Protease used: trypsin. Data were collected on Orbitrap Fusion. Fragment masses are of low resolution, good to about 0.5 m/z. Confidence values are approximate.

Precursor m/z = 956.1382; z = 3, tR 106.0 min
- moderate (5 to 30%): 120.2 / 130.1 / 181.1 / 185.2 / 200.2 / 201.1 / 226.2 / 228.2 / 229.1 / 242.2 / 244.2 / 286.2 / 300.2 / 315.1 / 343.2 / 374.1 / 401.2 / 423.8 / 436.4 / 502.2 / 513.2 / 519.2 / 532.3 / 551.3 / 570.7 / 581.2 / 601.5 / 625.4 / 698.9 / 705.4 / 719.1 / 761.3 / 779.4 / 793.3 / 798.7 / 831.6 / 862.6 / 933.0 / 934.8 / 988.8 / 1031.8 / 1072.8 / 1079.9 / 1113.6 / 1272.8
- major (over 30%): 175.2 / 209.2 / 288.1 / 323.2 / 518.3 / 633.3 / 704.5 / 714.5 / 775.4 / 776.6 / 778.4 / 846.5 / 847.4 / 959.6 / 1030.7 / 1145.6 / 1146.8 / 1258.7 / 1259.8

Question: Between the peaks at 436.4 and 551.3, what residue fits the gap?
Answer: Measured gap 114.9 versus residue mass 115.0: a match to aspartate (D).

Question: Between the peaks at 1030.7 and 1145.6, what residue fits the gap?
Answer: The match is aspartate (D): gap 114.9, residue mass 115.0.

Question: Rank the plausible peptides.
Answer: AHNLDQVLDGDMDALLDALAAADKQSR
Posterior probability: 99%

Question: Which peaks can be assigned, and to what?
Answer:
  209.2 b2
  846.5 y8
  518.3 y4
  1145.6 y11
  775.4 y7
  704.5 y6
  959.6 y9
  778.4 b7
  323.2 b3
  1030.7 y10
  175.2 y1
  1258.7 y12
  776.6 y7 M+1
  633.3 y5
  1259.8 y12 M+1
  1146.8 y11 M+1
  847.4 y8 M+1
  988.8 y19(2+)
  1031.8 y10 M+1
  551.3 b5
  436.4 b4
  705.4 y6 M+1
  244.2 y2-18
  181.1 a2
  423.8 y8(2+)
  532.3 b10(2+)
  761.3 b7-17
  519.2 y4 M+1
  1272.8 y24(2+)

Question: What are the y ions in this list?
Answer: y1, y4, y5, y6, y7, y8, y9, y10, y11, y12, y19 and y24.

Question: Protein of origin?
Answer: Peptide chain release factor 1 (prfA, A0R214), residues 329 to 355.

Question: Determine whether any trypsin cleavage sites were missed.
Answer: 1 in total, after K24.

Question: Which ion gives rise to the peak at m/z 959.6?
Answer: m/z 959.6 is y9: the last 9 residues (LAAADKQSR), charge 1+.